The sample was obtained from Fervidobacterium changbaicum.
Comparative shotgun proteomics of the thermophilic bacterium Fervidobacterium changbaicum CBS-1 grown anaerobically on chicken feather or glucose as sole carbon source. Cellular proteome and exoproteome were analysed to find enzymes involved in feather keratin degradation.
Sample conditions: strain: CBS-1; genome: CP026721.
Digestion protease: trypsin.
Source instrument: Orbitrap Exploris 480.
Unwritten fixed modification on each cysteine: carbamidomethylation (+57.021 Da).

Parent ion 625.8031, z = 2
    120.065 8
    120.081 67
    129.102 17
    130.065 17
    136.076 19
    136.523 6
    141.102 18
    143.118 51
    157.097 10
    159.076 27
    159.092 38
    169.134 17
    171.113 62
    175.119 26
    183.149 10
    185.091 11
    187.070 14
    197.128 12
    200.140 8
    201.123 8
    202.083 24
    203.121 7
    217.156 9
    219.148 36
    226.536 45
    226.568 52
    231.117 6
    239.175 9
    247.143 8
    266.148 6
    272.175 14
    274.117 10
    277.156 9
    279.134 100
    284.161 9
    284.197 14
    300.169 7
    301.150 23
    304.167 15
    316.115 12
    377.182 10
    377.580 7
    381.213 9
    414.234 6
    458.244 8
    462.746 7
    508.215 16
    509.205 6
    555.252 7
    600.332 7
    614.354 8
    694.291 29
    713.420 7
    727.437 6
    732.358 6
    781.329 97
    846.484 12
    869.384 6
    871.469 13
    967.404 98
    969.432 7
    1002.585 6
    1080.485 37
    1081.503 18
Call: AVIWSWMSDR - high, 99%
Molecular formula: C57H83N15O15S
Calculated monoisotopic mass: 1249.5914 Da
From protein: Pyruvate, phosphate dikinase (CBS1_01605, A0ABX5QQD2)
Residues: 213-222
Protein's organism: Fervidobacterium changbaicum
Specificity: one end was not made by the enzyme
Residues whose order the peaks leave open: A1-V2, S8-D9
Ions assigned: a(2) = 143.118 | immonium W = 159.092 | b(2) = 171.113 | y(1) = 175.119 | b(3) = 284.197 | y(3) = 377.182 | y(4) = 508.215 | y(5) = 694.291 | y(6) = 781.329 | y(7) = 967.404 | y(8) = 1080.485